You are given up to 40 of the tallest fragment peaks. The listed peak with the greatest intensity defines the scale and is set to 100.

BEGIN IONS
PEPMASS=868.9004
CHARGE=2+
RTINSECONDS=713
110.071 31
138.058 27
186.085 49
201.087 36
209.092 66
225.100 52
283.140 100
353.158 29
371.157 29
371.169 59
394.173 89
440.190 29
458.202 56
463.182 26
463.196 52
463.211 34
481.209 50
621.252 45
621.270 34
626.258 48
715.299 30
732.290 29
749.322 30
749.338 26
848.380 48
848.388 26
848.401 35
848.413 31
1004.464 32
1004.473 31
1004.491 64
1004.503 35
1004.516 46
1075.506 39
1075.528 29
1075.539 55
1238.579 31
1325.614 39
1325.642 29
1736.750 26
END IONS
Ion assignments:
371.169	y3 +HSQ
458.202	y4 +S
621.270	y5 +Y
749.322	y6 +Q
848.388	y7 +V
1004.473	y9 +GV
1075.506	y10 +A
1238.579	y11 +Y
1325.614	y12 +S
353.158	y3-H2O
440.190	y4-H2O
732.290	y6-NH3
209.092	b2-H2O
394.173	b4-H2O
481.209	b5-H2O
715.299	b7-H2O
225.100	SH internal
283.140	PGQ internal
110.071	immonium H
Sequence: EPGQSYAGVVQYSHSQ
Confidence: 99%
Modified residues: none
Molecular formula: C75H109N21O27
Calculated mass: 1735.7802 Da
Precursor error: +3.5 ppm
Explained intensity: 51%
Cleavages seen: 9 of 15
From protein: Collagen alpha-1(VI) chain (COL6A1, P12109)
Measured neutral mass: 1735.786 Da
Order not shown by the fragments: E1-Q4, G8-V9, H14-Q16

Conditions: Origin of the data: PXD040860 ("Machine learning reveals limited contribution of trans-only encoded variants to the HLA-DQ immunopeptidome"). Source organism: Homo sapiens. The sample: run type: fraction series; strain: IHW09090; material: HLA-homozygous B lymphoblastoid cells; medium: RPMI with 15% fetal bovine serum and sodium pyruvate; extract: HLA-DQ-bound peptides (SPVL3 antibody affinity eluate); fraction: RP-HPLC fraction 18. Protease treatment was omitted before the peptides were measured. The spectra were recorded on TripleTOF 5600.